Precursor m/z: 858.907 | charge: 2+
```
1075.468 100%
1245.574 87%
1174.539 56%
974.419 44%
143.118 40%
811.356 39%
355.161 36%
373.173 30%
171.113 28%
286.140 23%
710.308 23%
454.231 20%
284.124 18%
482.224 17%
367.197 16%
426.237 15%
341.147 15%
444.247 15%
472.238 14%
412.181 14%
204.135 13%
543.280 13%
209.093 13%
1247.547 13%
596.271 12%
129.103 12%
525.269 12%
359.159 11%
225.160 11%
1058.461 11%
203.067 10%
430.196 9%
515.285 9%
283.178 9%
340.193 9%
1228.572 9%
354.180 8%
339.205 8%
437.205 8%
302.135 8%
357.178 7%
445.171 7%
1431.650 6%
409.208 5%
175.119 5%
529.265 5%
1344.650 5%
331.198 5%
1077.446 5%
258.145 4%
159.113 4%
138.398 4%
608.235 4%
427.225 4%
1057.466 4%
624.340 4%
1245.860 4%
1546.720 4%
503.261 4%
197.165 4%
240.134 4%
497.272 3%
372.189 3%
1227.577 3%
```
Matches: {"GIN[+0.9840]SVAVTYTNNDYGK": "99%"}
Mods: deamidation on N3
Monoisotopic mass: 1715.8002 Da
Share of listed intensity explained: 75%
Backbone bonds with an ion: 13 of 15
Species: Paracoccus denitrificans
Matched peaks:
y1-H2O	129.103
a2	143.118
b2	171.113
internal-N[+0.9840]S	203.067
y2	204.135
a3	258.145
internal-N[+0.9840]SV-H2O	284.124
b3	286.140
internal-N[+0.9840]SV	302.135
b4-H2O	355.161
y3	367.197
b4	373.173
a5	444.247
internal-TNND	445.171
b5-H2O	454.231
b5	472.238
y4	482.224
a6	515.285
b6-H2O	525.269
b6	543.280
y5	596.271
b7-H2O	624.340
y6	710.308
y7	811.356
y8	974.419
y9-H2O	1057.466
y9	1075.468
y10	1174.539
y11-H2O	1227.577
y11	1245.574
y12	1344.650
y14	1546.720

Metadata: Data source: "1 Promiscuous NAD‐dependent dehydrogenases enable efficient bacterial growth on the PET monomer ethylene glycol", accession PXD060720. Species: Paracoccus denitrificans SD1. Cleavage enzyme: trypsin. Peptides were fragmented with HCD and the spectra were recorded on Orbitrap Exploris 480.